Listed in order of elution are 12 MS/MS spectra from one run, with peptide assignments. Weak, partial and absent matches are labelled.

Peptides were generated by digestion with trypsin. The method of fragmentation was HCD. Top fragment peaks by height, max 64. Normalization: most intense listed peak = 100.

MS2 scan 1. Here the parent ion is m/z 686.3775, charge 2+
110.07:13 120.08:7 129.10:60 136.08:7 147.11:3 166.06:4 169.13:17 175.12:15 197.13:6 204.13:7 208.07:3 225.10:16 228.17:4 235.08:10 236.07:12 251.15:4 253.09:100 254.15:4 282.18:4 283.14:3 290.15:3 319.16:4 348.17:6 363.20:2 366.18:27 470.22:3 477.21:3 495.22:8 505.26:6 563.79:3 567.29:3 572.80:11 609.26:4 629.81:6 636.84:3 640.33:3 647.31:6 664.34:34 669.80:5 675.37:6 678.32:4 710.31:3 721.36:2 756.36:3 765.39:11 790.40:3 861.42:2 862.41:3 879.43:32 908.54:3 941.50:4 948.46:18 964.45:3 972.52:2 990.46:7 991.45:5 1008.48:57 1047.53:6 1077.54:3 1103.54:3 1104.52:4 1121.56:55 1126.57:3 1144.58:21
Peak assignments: y1 = 147.11; y2 = 204.13; y3 = 319.16; y5 = 505.26; y7 = 675.37; y8 = 790.40; y10 = 948.46; y11 = 1047.53; y12 = 1144.58; y12++ = 572.80; y13++ = 636.84; b2 = 228.17; y1-H2O = 129.10; y12-H2O = 1126.57; y12-H2O++ = 563.79
Top hit: VKPVGTDGISVDGK (highly likely, 90%)
Matched intensity: 23% | Order not fixed by the main ion series: G5-T6, G8-I9, S10-V11

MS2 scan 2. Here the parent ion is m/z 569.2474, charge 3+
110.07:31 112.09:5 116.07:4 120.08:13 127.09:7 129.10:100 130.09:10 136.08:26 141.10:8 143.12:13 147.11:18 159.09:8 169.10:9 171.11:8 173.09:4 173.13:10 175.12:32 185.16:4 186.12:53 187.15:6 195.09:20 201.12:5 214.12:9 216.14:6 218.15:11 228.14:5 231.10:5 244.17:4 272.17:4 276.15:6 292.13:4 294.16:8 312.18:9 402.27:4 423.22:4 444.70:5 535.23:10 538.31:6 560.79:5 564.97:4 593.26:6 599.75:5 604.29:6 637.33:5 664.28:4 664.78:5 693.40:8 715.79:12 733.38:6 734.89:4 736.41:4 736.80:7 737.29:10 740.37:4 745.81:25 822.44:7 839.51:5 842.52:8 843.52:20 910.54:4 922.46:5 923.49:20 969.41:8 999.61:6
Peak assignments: y1 = 175.12; y2 = 312.18; y4 = 604.29; y9++ = 599.75; y10++ = 664.28; y11++ = 745.81; b2 = 216.14; y3-H2O = 423.22; y11-H2O++ = 736.80; y11-NH3++ = 737.29; imm H = 110.07; imm R-NH3 = 112.09; imm Y = 136.08; imm W = 159.09; y10++ isotope = 664.78
Top hit: SKYEEAGIWYEHR plus a calcium ion in place of two protons (+37.947 Da), site not determined (highly likely, 90%)

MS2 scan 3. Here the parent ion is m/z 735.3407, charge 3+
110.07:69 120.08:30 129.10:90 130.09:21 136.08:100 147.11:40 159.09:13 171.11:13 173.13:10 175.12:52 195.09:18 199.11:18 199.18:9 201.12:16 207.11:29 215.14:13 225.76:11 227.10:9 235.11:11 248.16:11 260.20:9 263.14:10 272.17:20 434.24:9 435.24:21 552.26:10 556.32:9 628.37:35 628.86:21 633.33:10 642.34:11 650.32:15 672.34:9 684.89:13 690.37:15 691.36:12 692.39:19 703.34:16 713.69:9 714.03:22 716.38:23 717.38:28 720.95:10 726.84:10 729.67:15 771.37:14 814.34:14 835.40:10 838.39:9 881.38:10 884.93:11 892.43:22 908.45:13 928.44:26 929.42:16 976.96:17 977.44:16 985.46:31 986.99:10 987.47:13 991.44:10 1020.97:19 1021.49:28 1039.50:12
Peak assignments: y1 = 175.12; y2 = 272.17; y5 = 650.32; y7 = 892.43; y8 = 1039.50; y12++ = 771.37; y14++ = 884.93; y15++ = 928.44; y16++ = 985.46; y17++ = 1020.97; b2 = 235.11; b7 = 814.34; y8-H2O = 1021.49; y16-NH3++ = 976.96; a2 = 207.11; parent-NH3+++ = 729.67; imm H = 110.07; imm F = 120.08; imm Y = 136.08
Top hit: YANSNIEIHTFNQSQYPR with a sodium ion in place of a proton (+21.982 Da); the site is not settled (highly likely, 90%)

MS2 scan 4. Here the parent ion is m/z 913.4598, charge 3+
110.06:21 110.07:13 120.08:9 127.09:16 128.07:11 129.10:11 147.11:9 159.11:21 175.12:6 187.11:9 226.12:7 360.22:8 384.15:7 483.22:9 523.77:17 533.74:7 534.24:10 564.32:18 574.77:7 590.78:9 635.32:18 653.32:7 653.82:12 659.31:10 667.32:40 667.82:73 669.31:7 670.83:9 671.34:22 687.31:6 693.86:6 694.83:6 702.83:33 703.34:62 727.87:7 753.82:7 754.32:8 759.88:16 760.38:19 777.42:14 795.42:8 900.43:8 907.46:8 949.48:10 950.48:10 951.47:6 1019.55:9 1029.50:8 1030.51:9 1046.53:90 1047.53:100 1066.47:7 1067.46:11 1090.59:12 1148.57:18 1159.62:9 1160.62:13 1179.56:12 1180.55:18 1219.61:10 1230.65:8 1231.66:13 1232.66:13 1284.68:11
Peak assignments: y1 = 175.12; y6 = 777.42; y8 = 1019.55; y9 = 1090.59; y11 = 1284.68; y13++ = 759.88; y14++ = 795.42; b10 = 1148.57; b11 = 1219.61; parent-NH3+++ = 907.46; imm H = 110.07; imm F = 120.08; y13++ isotope = 760.38
Top hit: RPLTVFGFDDAPHGHAEILFENVR isolated at M+1 (highly likely, 85%); or other (less likely, 15%)
Matched intensity: 15% | Order not fixed by the main ion series: R1-D10, P12-H13, G14-H15, E17-I18, L19-V23

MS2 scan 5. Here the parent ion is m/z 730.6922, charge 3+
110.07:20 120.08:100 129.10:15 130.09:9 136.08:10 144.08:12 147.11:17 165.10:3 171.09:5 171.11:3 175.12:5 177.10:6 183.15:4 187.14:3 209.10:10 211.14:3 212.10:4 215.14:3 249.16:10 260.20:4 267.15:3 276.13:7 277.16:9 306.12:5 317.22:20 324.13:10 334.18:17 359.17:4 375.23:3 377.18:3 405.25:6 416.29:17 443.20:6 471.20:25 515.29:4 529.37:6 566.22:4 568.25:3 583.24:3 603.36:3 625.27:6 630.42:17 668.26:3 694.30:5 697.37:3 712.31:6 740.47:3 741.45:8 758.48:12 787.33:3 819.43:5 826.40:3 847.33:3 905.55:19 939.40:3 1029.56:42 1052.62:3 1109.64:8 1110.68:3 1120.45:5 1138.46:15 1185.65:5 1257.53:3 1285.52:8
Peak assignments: y1 = 147.11; y2 = 260.20; y3 = 317.22; y4 = 416.29; y5 = 529.37; y6 = 630.42; y7 = 758.48; y8 = 905.55; y9 = 1052.62; y10 = 1109.64; b2 = 209.10; b3 = 324.13; b4 = 471.20; b5 = 568.25; b6 = 625.27; b7 = 712.31; b12 = 1138.46; b13 = 1285.52; y1-H2O = 129.10; y1-NH3 = 130.09; y7-H2O = 740.47; y7-NH3 = 741.45; b3-H2O = 306.12; b7-H2O = 694.30; b12-H2O = 1120.45; a4 = 443.20; a13 = 1257.53; internal GL = 171.11; internal TI-CO = 187.14; internal TI = 215.14; internal FQ = 276.13; internal FQT-H2O = 359.17; internal FQT = 377.18; imm H = 110.07; imm F = 120.08
Top hit: HADFPGSN[-17.0265]NGTGFFQTIVGLK (less likely, 35%); or HADFPGSNN[-17.0265]GTGFFQTIVGLK (less likely, 35%); or other (less likely, 30%)
Too few site-determining ions to place the modification firmly.

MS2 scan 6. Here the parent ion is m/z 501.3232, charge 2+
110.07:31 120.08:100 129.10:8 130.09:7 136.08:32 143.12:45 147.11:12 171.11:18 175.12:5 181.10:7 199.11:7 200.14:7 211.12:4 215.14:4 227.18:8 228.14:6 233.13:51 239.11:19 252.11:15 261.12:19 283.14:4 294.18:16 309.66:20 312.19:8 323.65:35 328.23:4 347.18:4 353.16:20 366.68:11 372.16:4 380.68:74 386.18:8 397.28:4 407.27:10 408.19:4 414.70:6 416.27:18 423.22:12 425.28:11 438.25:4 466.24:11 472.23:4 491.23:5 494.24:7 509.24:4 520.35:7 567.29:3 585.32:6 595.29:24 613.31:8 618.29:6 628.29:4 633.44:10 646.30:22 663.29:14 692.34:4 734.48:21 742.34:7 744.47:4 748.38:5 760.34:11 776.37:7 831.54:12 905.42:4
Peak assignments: y1 = 147.11; y2 = 294.18; y3 = 407.27; y4 = 520.35; y5 = 633.44; y6 = 734.48; y7 = 831.54; y7++ = 416.27; b2 = 171.11; y1-H2O = 129.10; y1-NH3 = 130.09; a2 = 143.12; internal LPT = 312.19; internal TLI = 328.23; internal LPTL = 425.28; imm F = 120.08
Top hit: GLPTLILFK (almost certain, 99%)
Matched intensity: 34% | Order not fixed by the main ion series: G1-L2

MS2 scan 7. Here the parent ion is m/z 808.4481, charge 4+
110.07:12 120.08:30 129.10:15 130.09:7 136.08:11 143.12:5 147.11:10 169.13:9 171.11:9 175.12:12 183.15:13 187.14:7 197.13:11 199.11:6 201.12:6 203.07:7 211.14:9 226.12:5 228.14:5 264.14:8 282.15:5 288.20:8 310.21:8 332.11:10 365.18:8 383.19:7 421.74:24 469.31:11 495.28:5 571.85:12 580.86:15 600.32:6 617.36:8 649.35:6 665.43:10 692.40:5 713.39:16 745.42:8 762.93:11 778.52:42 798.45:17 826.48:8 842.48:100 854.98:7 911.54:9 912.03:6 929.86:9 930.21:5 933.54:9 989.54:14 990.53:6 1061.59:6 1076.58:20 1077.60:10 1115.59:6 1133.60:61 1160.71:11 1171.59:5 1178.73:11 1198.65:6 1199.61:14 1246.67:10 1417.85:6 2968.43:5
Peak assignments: y1 = 175.12; y2 = 288.20; y9 = 1061.59; y10 = 1198.65; y13++ = 713.39; y14++ = 762.93; y15++ = 798.45; y16++ = 854.98; b2 = 203.07; b3 = 332.11; parent+++ = 1077.60; internal AVG = 228.14; imm H = 110.07
Top hit: SDELEATRPSIPILLAVGAVHQHLIQN[-17.0265]GLR (less likely, 25%); or SDELEATRPSIPILLAVGAVHQHLIQ[-17.0265]NGLR (less likely, 10%); or other (more likely than not, 65%)
Too few site-determining ions to place the modification firmly.

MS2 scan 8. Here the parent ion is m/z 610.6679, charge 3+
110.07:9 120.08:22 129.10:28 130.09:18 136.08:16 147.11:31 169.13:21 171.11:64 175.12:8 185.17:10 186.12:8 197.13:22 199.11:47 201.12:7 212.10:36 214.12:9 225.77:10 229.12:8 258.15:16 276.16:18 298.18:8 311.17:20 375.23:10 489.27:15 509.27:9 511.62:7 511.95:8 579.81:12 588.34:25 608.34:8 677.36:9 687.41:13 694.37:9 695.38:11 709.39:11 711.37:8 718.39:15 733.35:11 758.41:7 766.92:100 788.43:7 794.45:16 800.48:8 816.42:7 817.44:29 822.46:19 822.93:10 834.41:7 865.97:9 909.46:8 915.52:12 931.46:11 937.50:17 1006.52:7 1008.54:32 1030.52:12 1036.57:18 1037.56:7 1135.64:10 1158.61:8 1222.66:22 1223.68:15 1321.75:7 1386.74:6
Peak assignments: y1 = 147.11; y2 = 276.16; y3 = 375.23; y4 = 489.27; y5 = 588.34; y6 = 687.41; y7 = 800.48; y8 = 937.50; y9 = 1036.57; y10 = 1135.64; y11 = 1222.66; y12 = 1321.75; y13++ = 718.39; y14++ = 766.92; y14+++ = 511.62; y15++ = 817.44; y16++ = 865.97; b2 = 197.13; b3 = 298.18; b5 = 509.27; b6 = 608.34; b7 = 695.38; b8 = 794.45; b10 = 1030.52; y1-H2O = 129.10; y1-NH3 = 130.09; y2-H2O = 258.15; y13-H2O++ = 709.39; y14-NH3++ = 758.41; b7-H2O = 677.36; a2 = 169.13; internal PT-CO = 171.11; internal NV-CO = 186.12; internal PT = 199.11; internal VE-CO = 201.12; internal PN = 212.10; internal NV = 214.12; internal VE = 229.12; internal PNV = 311.17; y14+++ isotope = 511.95
Top hit: VPTPNVSVVDLVVNVEK and a sodium ion in place of a proton (+21.982 Da), position not fixed by the fragments (highly likely, 90%)

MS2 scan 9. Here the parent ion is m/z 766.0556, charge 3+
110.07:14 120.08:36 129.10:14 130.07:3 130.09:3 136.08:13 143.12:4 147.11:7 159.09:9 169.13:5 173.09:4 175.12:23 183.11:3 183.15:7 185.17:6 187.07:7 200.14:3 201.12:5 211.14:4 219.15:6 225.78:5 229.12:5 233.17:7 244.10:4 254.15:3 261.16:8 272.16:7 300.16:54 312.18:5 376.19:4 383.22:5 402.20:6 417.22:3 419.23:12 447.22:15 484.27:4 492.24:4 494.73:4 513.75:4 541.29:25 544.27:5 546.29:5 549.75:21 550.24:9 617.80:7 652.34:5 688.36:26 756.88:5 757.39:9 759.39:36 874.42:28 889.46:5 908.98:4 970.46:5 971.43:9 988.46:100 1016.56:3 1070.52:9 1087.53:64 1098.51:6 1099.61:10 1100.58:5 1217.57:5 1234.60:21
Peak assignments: no ion series assigned
Top hit: none found

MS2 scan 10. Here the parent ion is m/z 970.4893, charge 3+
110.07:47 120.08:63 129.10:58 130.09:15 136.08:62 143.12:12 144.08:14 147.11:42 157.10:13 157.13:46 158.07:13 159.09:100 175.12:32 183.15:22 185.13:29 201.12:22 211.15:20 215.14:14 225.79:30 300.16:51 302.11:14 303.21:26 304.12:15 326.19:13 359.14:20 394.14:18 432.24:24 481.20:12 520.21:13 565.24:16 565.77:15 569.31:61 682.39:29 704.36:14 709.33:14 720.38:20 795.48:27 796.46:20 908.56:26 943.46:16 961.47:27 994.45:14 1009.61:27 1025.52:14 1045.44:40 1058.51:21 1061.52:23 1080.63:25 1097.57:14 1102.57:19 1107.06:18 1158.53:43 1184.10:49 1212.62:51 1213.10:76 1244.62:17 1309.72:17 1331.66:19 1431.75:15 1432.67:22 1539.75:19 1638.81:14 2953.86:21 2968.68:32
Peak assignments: y1 = 147.11; y3 = 303.21; y4 = 432.24; y5 = 569.31; y6 = 682.39; y7 = 795.48; y8 = 908.56; y9 = 1009.61; y10 = 1080.63; y13 = 1309.72; y22++ = 1107.06; y24++ = 1184.10; y25++ = 1212.62; b2 = 185.13; b3 = 300.16; b11 = 1045.44; b12 = 1158.53; y1-H2O = 129.10; y1-NH3 = 130.09; y14-NH3++ = 704.36; a2 = 157.13; internal GV = 157.10; internal TL = 215.14; internal DWG = 359.14; imm H = 110.07; imm W = 159.09
Top hit: ALDWGPGGGPDLIVDDGGDATLLIHEGVK plus a sodium ion in place of a proton (+21.982 Da), site not determined (highly likely, 90%)

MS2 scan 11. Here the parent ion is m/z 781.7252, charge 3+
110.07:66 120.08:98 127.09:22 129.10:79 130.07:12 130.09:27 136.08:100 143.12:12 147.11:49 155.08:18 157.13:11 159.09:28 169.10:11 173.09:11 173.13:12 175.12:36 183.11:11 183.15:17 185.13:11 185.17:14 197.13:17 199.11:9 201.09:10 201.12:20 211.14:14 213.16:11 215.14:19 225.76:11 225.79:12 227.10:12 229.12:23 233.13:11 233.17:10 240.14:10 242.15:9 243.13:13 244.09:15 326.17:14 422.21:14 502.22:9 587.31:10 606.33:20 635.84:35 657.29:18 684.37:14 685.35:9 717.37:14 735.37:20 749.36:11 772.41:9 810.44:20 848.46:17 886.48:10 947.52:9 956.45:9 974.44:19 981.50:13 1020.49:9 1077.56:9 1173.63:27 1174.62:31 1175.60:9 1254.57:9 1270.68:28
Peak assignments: y1 = 147.11; y4 = 422.21; y6 = 606.33; y7 = 735.37; y8 = 848.46; y9 = 947.52; y11 = 1173.63; y11++ = 587.31; y12 = 1270.68; y12++ = 635.84; y13++ = 684.37; b2 = 229.12; b6 = 657.29; y1-H2O = 129.10; y1-NH3 = 130.09; y7-H2O = 717.37; a2 = 201.12; internal ALG = 242.15; internal PEV = 326.17; imm Y = 136.08; y11 isotope = 1174.62
Top hit: LDANENPYGPPPEVIEALGAM[+15.9949]K isolated at M+2 (highly likely, 90%)
Matched intensity: 45% | Order not fixed by the main ion series: L1-D2, A3-N6, P7-G9, P12-E13, A17-L18, G19-M21

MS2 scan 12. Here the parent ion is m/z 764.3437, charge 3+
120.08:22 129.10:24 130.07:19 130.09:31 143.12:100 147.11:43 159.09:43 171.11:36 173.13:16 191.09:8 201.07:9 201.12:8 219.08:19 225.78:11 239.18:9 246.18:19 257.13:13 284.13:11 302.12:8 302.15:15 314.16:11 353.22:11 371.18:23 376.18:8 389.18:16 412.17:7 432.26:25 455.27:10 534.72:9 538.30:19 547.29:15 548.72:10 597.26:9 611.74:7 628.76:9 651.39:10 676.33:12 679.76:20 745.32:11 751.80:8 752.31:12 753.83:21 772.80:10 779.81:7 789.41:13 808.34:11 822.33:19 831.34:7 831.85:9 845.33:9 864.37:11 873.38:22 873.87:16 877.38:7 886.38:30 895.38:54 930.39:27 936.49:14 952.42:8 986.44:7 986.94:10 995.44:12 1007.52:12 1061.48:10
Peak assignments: y1 = 147.11; y2 = 246.18; y3 = 432.26; y4 = 547.29; y5 = 676.33; y6 = 789.41; y7 = 936.49; y8 = 1007.52; y16++ = 895.38; y18++ = 995.44; b2 = 171.11; b3 = 302.15; b4 = 389.18; y1-H2O = 129.10; y1-NH3 = 130.09; y16-H2O++ = 886.38; y18-H2O++ = 986.44; y18-NH3++ = 986.94; b4-H2O = 371.18; a2 = 143.12; internal SL-CO = 173.13; internal MS-CO = 191.09; internal MS-H2O = 201.07; internal SL = 201.12; internal MS = 219.08; internal DW = 302.12; imm F = 120.08; imm W = 159.09
Top hit: GLMSLPADGSESTAFIEDWVK plus a calcium ion in place of two protons (+37.947 Da), site not determined (highly likely, 90%)